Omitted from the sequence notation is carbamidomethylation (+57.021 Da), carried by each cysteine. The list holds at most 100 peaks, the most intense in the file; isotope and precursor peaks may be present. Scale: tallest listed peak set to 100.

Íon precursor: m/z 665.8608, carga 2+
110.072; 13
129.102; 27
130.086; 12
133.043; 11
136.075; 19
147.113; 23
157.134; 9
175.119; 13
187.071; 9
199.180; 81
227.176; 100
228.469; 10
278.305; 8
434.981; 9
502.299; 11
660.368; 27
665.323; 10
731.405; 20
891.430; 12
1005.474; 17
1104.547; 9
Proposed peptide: ILVNCAGTGNAIK (0.99)
Modifications: only the fixed ones; Molecular formula: C56H99N17O18S; Calculated monoisotopic mass: 1329.7075 Da; Precursor error: -0.3 ppm; Explained intensity: 78%; Precursor neutral mass: 1329.707 Da; Order not fixed by the main ion series: G7-T8, G9-I12
Peaks accounted for: {"147.113": "y(1)", "502.299": "y(5)", "660.368": "y(7)", "731.405": "y(8)", "891.430": "y(9)", "1005.474": "y(10)", "1104.547": "y(11)", "227.176": "b(2)", "129.102": "y(1)-H2O", "130.086": "y(1)-NH3", "199.180": "a(2)", "133.043": "C(cam) immonium"}

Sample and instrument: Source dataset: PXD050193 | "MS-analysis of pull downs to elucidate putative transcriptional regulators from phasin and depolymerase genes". The specimen is from Cupriavidus necator H16. Biotinylated promoter DNA on streptavidin magnetic beads pulled down proteins from French-press lysates. Eluates were separated by SDS-PAGE, then in-gel reduced, alkylated and trypsin-digested, and desalted on C18 StageTips. Analysis used a 50 cm C18 nanoLC column on a Q Exactive HF, DDA top10 HCD. Sample conditions: strain: Re2058/pCB113 (derived from H16); material: promoter pull-down eluate from crude protein extract; medium: mineral salts medium with canola oil and urea; treatment: promoter DNA pull-down. Proteins were cut into peptides with trypsin. Acquisition instrument: Q Exactive HF. Multiply charged fragments may be listed at their singly charged m/z, since the data were charge-deconvoluted.